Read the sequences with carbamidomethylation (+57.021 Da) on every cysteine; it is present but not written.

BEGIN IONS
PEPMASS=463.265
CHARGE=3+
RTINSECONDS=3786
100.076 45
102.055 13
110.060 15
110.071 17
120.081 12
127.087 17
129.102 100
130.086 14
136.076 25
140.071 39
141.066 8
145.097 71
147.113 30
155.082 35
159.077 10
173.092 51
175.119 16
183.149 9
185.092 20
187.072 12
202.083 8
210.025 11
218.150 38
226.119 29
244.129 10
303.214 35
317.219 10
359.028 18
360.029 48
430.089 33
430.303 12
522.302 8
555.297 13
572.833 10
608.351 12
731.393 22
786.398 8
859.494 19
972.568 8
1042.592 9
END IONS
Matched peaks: {"147.11": "y1 +K", "218.15": "y2 +A", "317.22": "y3 +V", "430.30": "y4 +I", "731.39": "y7 +DAD", "859.49": "y8 +K", "972.57": "y9 +L", "572.83": "y11²⁺ +TA", "608.35": "y12²⁺ +A", "173.09": "b2 +AT", "244.13": "b3 +A", "129.10": "y1-H2O", "130.09": "y1-NH3", "155.08": "b2-H2O", "226.12": "b3-H2O", "145.10": "a2", "159.08": "int DA-CO", "187.07": "int DA"}
Putative IDs: {"ATATALKDADIVAK": 0.99}
Modified residues: none; Elemental formula: C60H106N16O21; Calculated monoisotopic mass: 1386.7718 Da; Matched intensity: 54%; Bonds covered: 9 of 13; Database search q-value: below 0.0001; Observed mass: 1386.773 Da; Residues the ladder does not order: A1-T2, T4-A5, D8-D10

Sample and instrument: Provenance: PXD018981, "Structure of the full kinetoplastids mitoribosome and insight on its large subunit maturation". The study's record names Leishmania tarentolae and Trypanosoma cruzi cruzi. Protease used: trypsin. Peptides were fragmented with HCD and the spectra were recorded on Q Exactive.